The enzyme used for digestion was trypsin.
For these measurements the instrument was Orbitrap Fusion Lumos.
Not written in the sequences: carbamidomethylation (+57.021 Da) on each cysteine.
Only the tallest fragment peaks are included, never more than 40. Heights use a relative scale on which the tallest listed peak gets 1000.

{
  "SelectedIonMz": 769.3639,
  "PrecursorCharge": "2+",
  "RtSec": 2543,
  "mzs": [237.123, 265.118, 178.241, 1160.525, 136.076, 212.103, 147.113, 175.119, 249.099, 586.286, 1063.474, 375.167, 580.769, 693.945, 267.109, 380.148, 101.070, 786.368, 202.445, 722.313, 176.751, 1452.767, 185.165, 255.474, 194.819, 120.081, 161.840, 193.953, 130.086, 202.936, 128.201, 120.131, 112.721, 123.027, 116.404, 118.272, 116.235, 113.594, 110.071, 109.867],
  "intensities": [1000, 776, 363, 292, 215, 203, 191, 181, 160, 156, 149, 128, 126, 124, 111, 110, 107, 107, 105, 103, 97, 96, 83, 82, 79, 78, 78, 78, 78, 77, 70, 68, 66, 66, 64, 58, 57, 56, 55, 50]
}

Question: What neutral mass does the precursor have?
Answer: The value is 1536.713 Da, the product of (m/z − 1.00728) and 2.

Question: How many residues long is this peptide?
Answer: It has 12 residues.

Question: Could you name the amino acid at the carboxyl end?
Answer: Lysine, written K.

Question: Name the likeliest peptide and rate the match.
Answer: TYLPNYAEFYEK
How sure: 99%

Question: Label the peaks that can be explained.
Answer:
y1: 147.113
y4: 586.286
y6: 786.368
y8: 1063.474
y9: 1160.525
y9^2: 580.769
b2: 265.118
y1-NH3: 130.086
a2: 237.123
internal PN: 212.103
internal PNY: 375.167
internal PNYAEF: 722.313
F immonium: 120.081
Y immonium: 136.076

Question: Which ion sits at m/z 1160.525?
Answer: The ion observed at m/z 1160.525 is y9. It represents the last 9 residues (PNYAEFYEK), charge 1+.

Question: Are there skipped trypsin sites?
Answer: No, none.